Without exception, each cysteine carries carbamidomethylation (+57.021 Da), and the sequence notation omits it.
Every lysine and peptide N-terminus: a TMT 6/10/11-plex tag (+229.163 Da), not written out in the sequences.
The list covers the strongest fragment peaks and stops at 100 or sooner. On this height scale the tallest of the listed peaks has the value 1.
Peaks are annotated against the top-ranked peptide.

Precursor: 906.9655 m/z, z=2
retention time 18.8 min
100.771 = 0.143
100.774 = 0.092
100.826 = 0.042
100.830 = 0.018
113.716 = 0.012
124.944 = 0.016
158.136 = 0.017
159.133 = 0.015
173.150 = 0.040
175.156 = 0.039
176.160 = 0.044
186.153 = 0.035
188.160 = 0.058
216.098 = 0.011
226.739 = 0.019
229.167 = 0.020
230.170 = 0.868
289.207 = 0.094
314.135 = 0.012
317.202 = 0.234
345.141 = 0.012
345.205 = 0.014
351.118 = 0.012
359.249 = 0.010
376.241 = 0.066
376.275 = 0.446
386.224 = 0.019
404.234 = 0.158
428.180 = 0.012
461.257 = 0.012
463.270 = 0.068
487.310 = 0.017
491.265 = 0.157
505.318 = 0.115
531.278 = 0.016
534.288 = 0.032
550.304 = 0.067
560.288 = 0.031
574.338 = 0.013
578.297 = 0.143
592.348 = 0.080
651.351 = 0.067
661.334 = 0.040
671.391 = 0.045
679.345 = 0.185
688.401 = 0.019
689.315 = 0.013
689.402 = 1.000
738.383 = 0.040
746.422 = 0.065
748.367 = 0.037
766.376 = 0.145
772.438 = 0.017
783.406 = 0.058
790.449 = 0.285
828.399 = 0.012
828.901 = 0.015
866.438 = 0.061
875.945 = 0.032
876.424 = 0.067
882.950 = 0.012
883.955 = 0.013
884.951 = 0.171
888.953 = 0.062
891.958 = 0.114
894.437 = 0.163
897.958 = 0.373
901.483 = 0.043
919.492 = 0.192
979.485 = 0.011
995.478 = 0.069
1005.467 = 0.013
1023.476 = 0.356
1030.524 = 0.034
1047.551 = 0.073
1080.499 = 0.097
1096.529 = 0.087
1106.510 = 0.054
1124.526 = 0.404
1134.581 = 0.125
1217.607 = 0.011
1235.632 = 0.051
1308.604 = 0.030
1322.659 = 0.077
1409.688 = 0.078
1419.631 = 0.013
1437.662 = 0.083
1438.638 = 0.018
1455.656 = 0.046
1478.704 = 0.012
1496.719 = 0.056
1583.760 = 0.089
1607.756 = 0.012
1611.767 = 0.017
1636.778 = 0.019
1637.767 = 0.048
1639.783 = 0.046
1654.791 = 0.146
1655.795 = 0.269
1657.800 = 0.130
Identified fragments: y1 +K at 376.275, y2 +E at 505.318, y3 +S at 592.348, y4 +P at 689.402, y5 +T at 790.449, y6 +E at 919.492, y7 +Q at 1047.551, y8 +S at 1134.581, y9 +T at 1235.632, y10 +S at 1322.659, y11 +S at 1409.688, y12 +S at 1496.719, b1 +S at 317.202, b2 +S at 404.234, b3 +S at 491.265, b4 +S at 578.297, b5 +T at 679.345, b6 +S at 766.376, b7 +Q at 894.437, b8 +E at 1023.476, b9 +T at 1124.526, b11 +PS at 1308.604, b12 +E at 1437.662, y1-17 at 359.249, y2-18 at 487.310, y3-18 at 574.338, y4-18 at 671.391, y5-18 at 772.438, y6-18 at 901.483, y7-17 at 1030.524, y12-18 at 1478.704, b2-18 at 386.224, b4-18 at 560.288, b5-18 at 661.334, b6-18 at 748.367, b7-18 at 876.424, b8-18 at 1005.467, b9-18 at 1106.510, b12-18 at 1419.631, a1 at 289.207, a2 at 376.241, a3 at 463.270, a4 at 550.304, a5 at 651.351, a6 at 738.383, a7 at 866.438, a8 at 995.478, a9 at 1096.529, precursor-18^2+ at 897.958, int(SQ) at 216.098, int(PSE) at 314.135, int(SQE) at 345.141, tag ion at 230.170
Leading candidate: SSSSTSQETPSEK
ID confidence: almost certain
Elemental formula: C68[13C]8H127N17[15N]2O31
Error: +0.6 ppm
Matched intensity: 76%
Protein match: Protein FAM210A (Fam210a, Q5XIJ4)
Location: 97-109
Neutral mass: 1811.916 Da
Specificity: one end was not made by the enzyme

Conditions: Material from Rattus norvegicus was analysed. Digestion of the proteins employed trypsin. Instrument used: Q Exactive. Fragmentation used: HCD.